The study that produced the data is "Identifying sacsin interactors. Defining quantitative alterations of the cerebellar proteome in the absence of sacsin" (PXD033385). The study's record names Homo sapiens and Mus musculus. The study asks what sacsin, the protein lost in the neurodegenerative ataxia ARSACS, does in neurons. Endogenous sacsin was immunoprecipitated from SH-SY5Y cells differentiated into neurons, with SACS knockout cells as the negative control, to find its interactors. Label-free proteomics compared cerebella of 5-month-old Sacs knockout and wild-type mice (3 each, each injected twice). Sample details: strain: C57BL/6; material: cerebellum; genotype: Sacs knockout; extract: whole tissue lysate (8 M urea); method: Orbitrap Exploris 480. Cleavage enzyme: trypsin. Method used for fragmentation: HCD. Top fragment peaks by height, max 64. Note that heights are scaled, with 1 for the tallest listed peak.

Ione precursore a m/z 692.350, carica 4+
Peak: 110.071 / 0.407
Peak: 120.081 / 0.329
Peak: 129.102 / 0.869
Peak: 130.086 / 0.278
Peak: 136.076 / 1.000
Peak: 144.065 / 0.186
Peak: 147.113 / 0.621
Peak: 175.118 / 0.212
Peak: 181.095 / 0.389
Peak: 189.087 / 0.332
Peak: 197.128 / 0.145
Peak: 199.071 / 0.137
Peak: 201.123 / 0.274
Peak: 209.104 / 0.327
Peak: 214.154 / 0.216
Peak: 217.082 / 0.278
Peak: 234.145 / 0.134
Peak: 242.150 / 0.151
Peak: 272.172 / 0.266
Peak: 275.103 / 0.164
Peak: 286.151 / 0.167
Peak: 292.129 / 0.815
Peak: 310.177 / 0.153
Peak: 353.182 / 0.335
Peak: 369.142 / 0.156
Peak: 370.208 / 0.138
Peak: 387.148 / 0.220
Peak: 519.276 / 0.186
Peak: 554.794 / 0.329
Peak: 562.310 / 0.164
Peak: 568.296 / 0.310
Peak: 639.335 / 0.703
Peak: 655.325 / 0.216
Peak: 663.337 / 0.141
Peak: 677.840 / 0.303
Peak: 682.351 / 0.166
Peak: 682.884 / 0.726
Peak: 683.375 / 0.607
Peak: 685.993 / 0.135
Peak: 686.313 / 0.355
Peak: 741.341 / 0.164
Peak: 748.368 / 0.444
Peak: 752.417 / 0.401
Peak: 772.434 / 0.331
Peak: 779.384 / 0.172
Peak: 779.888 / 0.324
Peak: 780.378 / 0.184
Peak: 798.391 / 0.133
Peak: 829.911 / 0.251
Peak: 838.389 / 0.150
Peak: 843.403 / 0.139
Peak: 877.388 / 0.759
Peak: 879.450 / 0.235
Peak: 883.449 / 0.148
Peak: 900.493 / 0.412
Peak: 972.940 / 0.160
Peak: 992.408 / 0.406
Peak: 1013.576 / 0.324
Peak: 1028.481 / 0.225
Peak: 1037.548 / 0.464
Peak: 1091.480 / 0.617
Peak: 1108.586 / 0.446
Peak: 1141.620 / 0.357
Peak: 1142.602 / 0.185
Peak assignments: immonium H 110.071, y1 175.118, a2 189.087, b2-H2O 199.071, b2 217.082, int IAG 242.150, int ANAL 370.208, b4-H2O 387.148, y11++ 519.276, y12++ 554.794, y6 568.296, y7 639.335, y8 752.417, b16++ 829.911, y11 1037.548, y12 1108.586
First choice: DTSTIGQERVDSANALAN[+0.9840]GLIAGGHAAR
Conf.: high
Chemical formula: C113H188N38O43
Cleavages seen: 7 of 27
Neutral mass: 2765.371 Da
Residues whose order the peaks leave open: D1-T2, S3-L16, N18-L20, G23-A27